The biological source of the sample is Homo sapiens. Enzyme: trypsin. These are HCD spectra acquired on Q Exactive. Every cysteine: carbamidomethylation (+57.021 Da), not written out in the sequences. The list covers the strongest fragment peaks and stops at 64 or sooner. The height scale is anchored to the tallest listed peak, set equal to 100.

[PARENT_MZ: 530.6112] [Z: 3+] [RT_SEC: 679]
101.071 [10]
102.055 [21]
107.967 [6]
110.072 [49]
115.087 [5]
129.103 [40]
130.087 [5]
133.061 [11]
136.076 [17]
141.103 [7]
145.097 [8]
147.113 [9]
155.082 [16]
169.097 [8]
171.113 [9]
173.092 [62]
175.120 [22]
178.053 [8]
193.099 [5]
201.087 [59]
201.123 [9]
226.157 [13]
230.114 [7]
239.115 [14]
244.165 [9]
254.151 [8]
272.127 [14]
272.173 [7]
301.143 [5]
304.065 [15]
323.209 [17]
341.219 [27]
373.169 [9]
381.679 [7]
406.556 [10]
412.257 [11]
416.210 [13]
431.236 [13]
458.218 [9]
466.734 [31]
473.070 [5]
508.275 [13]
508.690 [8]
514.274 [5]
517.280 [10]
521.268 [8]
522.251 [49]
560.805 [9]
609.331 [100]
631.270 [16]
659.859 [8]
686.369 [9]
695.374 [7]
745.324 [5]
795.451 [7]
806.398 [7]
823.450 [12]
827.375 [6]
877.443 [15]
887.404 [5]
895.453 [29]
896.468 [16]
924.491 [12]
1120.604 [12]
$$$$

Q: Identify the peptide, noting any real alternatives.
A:
- AEATPPKPGEAEAPPK, near certain, 99%

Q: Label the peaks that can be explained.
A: 609.331 y12++, 173.092 a2, 201.087 b2, 129.103 y1-H2O, 895.453 y9, 341.219 y3, 102.055 E immonium, 323.209 y3-H2O, 155.082 int. PG, 877.443 y9-H2O, 272.127 b3, 226.157 y2-H2O, 1120.604 y11, 412.257 y4, 560.805 y11++, 686.369 y14-H2O++, 171.113 y3++, 147.113 y1, 373.169 b4, 244.165 y2, 659.859 y13++, 169.097 int. AP, 141.103 int. AP-CO, 695.374 b7, 130.087 y1-NH3

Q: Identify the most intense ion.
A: m/z 609.331 is assigned as y12++, that is, the last 12 residues (PPKPGEAEAPPK), charge 2+.